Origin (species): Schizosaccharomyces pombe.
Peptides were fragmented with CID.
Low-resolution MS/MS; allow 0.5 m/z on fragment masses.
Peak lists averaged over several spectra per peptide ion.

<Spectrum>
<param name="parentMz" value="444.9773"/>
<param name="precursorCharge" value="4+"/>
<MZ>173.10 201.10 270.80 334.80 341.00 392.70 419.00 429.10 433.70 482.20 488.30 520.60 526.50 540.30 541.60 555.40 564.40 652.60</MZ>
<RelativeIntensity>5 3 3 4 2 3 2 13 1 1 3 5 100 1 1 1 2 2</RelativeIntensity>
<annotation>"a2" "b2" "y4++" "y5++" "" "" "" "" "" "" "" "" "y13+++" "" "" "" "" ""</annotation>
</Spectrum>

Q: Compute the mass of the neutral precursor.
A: It is 1775.880 Da, since (m/z − 1.00728) × 4 gives that value.

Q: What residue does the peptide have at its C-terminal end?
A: R (arginine).

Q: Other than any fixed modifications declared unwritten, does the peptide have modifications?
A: None.

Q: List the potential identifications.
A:
* SLDELHEAVDKHEVR, 99%

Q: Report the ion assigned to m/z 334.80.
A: For m/z 334.80, the assignment is y5++: the last 5 residues (KHEVR), charge 2+.

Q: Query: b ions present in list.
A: b2.